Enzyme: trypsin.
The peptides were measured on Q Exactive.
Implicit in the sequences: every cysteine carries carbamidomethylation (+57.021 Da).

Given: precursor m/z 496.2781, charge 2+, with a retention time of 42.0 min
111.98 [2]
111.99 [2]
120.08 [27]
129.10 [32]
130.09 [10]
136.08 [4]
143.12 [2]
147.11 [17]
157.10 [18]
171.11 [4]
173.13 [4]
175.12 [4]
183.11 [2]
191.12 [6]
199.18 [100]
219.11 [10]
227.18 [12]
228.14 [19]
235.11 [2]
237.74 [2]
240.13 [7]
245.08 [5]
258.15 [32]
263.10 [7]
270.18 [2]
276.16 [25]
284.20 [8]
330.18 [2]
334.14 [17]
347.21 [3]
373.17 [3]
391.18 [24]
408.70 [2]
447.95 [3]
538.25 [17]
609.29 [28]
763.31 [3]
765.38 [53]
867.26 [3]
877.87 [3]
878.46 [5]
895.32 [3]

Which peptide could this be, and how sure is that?
LIGVAFDEK (confidence 0.99)

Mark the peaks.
{"147.11": "y1+", "276.16": "y2+", "391.18": "y3+", "538.25": "y4+", "609.29": "y5+", "765.38": "y7+", "878.46": "y8+", "227.18": "b2+", "284.20": "b3+", "129.10": "y1-H2O+", "130.09": "y1-NH3+", "258.15": "y2-H2O+", "373.17": "y3-H2O+", "199.18": "a2+", "143.12": "internal-IG-CO", "157.10": "internal-GV", "171.11": "internal-IG", "191.12": "internal-AF-CO", "219.11": "internal-AF", "228.14": "internal-GVA", "235.11": "internal-FD-CO", "245.08": "internal-DE", "263.10": "internal-FD", "270.18": "internal-IGV", "334.14": "internal-AFD", "120.08": "imm. F"}

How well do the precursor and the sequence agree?
That is an error of +3.1 ppm, since the calculated m/z is 496.2766.

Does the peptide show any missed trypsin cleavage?
No site was missed.

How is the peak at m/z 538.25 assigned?
m/z: 538.25 | Ion: y4+ | Description: the last 4 residues (FDEK), charge 1+

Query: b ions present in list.
b2 and b3.